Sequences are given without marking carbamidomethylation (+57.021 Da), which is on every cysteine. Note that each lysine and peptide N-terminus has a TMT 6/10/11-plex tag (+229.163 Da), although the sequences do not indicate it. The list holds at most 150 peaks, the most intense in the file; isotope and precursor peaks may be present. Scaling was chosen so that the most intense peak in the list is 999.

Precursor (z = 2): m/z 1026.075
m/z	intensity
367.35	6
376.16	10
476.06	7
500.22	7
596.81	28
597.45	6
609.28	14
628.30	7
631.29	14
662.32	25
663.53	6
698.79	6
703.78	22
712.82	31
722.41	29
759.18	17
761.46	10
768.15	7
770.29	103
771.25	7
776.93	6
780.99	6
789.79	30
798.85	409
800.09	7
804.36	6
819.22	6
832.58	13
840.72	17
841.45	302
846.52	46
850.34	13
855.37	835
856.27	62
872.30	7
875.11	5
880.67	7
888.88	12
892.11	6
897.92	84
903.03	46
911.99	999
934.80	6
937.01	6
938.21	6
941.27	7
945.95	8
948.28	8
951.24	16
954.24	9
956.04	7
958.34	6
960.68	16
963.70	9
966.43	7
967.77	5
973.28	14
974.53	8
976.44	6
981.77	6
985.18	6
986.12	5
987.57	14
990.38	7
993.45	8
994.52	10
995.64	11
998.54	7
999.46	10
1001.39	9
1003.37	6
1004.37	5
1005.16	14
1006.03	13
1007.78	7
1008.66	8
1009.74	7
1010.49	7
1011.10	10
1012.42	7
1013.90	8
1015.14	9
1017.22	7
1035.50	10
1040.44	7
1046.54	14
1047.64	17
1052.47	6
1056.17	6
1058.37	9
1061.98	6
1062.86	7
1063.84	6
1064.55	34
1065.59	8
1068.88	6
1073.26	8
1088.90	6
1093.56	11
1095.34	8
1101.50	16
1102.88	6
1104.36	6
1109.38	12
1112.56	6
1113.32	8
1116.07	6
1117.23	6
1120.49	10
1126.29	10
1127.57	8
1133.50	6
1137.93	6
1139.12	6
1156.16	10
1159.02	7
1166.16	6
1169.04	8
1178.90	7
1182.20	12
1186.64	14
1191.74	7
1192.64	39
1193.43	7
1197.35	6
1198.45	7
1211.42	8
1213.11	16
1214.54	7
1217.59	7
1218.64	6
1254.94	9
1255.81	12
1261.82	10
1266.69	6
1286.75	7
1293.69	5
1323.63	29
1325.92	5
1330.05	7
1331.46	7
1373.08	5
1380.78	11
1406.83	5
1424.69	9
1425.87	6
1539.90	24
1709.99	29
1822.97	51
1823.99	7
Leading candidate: HEIIQTLQMTDGLIPL
Confidence: 0.99
Mods: only the fixed ones | Molecular formula: C89[13C]4H156N21[15N]O27S | Monoisotopic mass: 2050.1336 Da | Bond coverage: 8 of 15 | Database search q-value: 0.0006 | Precursor neutral mass: 2050.135 Da | Termini: one end was not made by the enzyme | Order not fixed by the main ion series: H1-I4, Q5-L7, T10-D11, P15-L16
Ions assigned:
596.81: b8 2+
662.32: b9 2+
722.41: b4
770.29: b11 2+
798.85: b12 2+
841.45: y8-H2O
846.52: b13-H2O 2+
855.37: b13 2+
903.03: b14-H2O 2+
911.99: b14 2+
1064.55: b7
1065.59: b7 isotope
1192.64: b8
1323.63: b9
1539.90: b11
1709.99: b13
1822.97: b14
1823.99: b14 isotope

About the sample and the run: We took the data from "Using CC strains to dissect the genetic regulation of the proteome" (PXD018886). Sample source (organism): Mus musculus. Recorded for this sample: material: liver; strain: Collaborative Cross inbred strains (mixed); mixed: 10 Collaborative Cross mice of both sexes plus pooled reference channel. The peptides result from digestion with trypsin. Mass spectrometer Orbitrap Fusion Lumos, fragmentation CID. Fragment masses are of low resolution, good to about 0.5 m/z.